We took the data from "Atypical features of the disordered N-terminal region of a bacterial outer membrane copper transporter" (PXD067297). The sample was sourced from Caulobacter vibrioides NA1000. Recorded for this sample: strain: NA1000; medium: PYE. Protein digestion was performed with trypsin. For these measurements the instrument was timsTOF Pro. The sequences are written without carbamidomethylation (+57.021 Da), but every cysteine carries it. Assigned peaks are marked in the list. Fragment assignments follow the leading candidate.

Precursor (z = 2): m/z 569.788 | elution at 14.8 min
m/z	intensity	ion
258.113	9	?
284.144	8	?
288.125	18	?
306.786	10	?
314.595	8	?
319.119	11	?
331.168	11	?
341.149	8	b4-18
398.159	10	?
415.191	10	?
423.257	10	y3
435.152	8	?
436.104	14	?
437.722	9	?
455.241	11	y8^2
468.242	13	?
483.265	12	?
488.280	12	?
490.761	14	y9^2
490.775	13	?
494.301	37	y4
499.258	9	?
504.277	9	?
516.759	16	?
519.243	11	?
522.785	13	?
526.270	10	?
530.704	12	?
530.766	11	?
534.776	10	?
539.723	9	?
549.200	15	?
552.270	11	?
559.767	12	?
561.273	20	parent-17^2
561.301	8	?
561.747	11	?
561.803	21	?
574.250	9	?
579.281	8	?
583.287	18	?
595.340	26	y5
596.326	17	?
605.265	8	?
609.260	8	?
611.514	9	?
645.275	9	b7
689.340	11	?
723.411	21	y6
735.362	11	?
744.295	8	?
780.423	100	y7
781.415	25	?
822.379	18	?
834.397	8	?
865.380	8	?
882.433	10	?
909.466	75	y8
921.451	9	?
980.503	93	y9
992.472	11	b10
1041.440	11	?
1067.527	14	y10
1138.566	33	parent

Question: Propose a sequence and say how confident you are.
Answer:
- ASAEGQTALYK	very strong, 99%

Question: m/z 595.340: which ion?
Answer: m/z: 595.340 | Ion: y5 | Description: the last 5 residues (TALYK), charge 1+